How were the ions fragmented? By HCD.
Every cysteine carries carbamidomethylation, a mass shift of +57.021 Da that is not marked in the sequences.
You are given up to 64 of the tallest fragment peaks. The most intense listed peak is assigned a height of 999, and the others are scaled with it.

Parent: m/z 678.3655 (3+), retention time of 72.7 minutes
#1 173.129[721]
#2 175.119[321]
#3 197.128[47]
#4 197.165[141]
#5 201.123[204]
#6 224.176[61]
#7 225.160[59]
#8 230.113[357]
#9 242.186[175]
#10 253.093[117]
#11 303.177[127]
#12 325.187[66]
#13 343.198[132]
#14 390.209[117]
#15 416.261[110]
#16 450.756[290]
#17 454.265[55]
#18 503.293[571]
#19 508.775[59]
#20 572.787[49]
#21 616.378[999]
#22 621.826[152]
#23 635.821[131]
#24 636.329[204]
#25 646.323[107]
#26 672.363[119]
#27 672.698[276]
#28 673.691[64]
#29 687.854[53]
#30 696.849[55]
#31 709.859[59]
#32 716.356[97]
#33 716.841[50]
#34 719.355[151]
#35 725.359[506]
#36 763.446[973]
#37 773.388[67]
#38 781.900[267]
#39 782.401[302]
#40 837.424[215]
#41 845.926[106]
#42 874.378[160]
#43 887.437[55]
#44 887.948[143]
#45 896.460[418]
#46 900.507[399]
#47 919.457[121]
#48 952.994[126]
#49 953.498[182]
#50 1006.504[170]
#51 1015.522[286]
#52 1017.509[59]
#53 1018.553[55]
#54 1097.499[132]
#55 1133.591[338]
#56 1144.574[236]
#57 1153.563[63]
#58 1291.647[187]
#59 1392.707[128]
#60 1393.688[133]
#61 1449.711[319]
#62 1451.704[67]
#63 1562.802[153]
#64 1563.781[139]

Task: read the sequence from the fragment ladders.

Taking the precursor at m/z 678.3655 with its charge of 3+, we get a neutral mass of 2032.075 Da.

Here is the y series, read from the C-terminus and starting from water plus a proton (19.018):
y1 175.119: +156.101 = R
y2 303.177: +128.058 = Q
y3 416.261: +113.084 = L/I
y4 503.293: +87.032 = S
y5 616.378: +113.085 = L/I
y6 763.446: +147.068 = F
y7 900.507: +137.061 = H
y8 1015.522: +115.015 = D
y9 1144.574: +129.052 = E
y10 1291.647: +147.073 = F
y11 1392.707: +101.060 = T
y12 1449.711: +57.004 = G
y13 1562.802: +113.091 = L/I
The last y ion falls 470.28 short of MH+, which corresponds to a gap of unknown composition

b series, read from the N-terminus, starting from a proton (1.007):
b2 242.186: +241.179 = a mass that would fit K + L/I
b? 1018.553: +776.367 = a gap of unknown composition
b? 1133.591: +115.038 = D

From b 242.186, y 1562.802 and the neutral mass: 229.10 = a mass that would fit Q + T

From these steps alone: [241.179][229.10]LGTFEDHFLSLQR. Read L as L or I.

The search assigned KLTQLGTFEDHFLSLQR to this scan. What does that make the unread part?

241.179 = KL (calculated 241.179)
229.10 = TQ (calculated 229.106)
The peptide's calculated mass is 2032.074 Da.

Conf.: 99%
Annotated peaks:
- y1 +R, 175.12
- y2 +Q, 303.18
- y3 +L, 416.26
- y4 +S, 503.29
- y5 +L, 616.38
- y6 +F, 763.45
- y7 +H, 900.51
- y7²⁺, 450.76
- y8 +D, 1015.52
- y9 +E, 1144.57
- y9²⁺, 572.79
- y10 +F, 1291.65
- y10²⁺, 646.32
- y11 +T, 1392.71
- y11²⁺, 696.85
- y12 +G, 1449.71
- y12²⁺, 725.36
- y13 +L, 1562.80
- y13²⁺, 781.90
- y14²⁺ +Q, 845.93
- y15²⁺ +T, 896.46
- y16²⁺ +L, 952.99
- b2 +KL, 242.19
- b9, 1018.55
- b10 +D, 1133.59
- b11²⁺ +H, 635.82
- y11-H2O²⁺, 687.85
- y12-H2O²⁺, 716.36
- y12-NH3²⁺, 716.84
- y13-NH3²⁺, 773.39
- y14-NH3²⁺, 837.42
- y15-H2O²⁺, 887.44
- y15-NH3²⁺, 887.95
- b2-H2O, 224.18
- b2-NH3, 225.16
- b4-NH3, 454.27
- precursor-H2O³⁺, 672.36
- precursor-NH3³⁺, 672.70
- internal-LS-CO, 173.13
- internal-LS, 201.12
- internal-TQ, 230.11
- internal-DH, 253.09
- internal-LTQ-H2O, 325.19
- internal-LTQ, 343.20
- y13²⁺ isotope, 782.40
- y16²⁺ isotope, 953.50